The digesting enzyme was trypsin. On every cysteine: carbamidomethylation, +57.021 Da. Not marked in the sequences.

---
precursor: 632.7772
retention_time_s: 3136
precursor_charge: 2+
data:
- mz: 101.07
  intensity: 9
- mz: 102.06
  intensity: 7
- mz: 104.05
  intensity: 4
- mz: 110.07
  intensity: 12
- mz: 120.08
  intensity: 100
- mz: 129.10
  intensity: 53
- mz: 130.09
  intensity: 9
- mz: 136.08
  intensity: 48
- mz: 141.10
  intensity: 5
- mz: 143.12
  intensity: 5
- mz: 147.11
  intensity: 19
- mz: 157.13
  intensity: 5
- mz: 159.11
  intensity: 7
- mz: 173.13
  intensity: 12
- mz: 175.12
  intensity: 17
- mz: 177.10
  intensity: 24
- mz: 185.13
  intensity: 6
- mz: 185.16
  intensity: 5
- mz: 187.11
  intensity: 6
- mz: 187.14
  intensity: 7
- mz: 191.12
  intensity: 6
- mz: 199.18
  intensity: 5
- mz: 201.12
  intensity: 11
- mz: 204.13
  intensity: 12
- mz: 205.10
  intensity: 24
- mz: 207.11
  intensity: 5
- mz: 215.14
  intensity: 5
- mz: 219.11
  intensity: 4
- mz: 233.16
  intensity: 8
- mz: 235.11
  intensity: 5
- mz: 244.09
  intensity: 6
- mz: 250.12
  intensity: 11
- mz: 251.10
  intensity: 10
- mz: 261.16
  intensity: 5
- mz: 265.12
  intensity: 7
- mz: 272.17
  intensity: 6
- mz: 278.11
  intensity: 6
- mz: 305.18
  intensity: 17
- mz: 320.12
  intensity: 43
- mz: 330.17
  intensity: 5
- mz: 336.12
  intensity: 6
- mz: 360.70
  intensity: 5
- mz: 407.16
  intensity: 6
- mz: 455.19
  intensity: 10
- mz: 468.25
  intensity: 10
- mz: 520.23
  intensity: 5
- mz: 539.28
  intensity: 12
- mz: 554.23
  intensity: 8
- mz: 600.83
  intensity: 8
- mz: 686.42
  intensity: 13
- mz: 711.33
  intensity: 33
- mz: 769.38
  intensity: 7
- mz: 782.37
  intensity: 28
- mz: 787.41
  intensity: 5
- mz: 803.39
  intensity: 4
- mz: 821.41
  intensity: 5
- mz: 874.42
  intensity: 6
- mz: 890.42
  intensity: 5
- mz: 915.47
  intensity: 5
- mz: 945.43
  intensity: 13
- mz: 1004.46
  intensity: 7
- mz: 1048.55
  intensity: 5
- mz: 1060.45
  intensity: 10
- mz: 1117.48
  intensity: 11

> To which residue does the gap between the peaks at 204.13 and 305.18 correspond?
The gap equals 101.05 and corresponds to threonine (T), which has a residue mass of 101.05.

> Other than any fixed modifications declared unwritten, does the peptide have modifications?
Modifications to report: none.

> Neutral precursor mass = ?
Multiplying (m/z − 1.00728) by 2 gives a neutral mass of 1263.540 Da.

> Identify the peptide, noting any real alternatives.
1. FGDYAGDAYTGK (prob. 0.99)

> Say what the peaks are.
147.11 y1 +K | 204.13 y2 +G | 305.18 y3 +T | 468.25 y4 +Y | 539.28 y5 +A | 711.33 y7 +GD | 782.37 y8 +A | 945.43 y9 +Y | 1060.45 y10 +D | 1117.48 y11 +G | 205.10 b2 +FG | 320.12 b3 +D | 554.23 b5 +YA | 129.10 y1-H2O | 130.09 y1-NH3 | 187.11 y2-NH3 | 177.10 a2 | 207.11 int(YA-CO) | 235.11 int(YA) | 244.09 int(AGD) | 265.12 int(YT) | 336.12 int(GDY) | 407.16 int(GDYA) | 120.08 F immonium | 136.08 Y immonium

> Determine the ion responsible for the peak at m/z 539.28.
The peak at m/z 539.28 is assigned to y5, which represents the last 5 residues (AYTGK), charge 1+.

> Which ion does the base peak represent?
What appears at m/z 120.08 is F immonium, namely the immonium ion of phenylalanine.

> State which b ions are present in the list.
b2, b3 and b5.

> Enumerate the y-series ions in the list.
y1, y2, y3, y4, y5, y7, y8, y9, y10 and y11.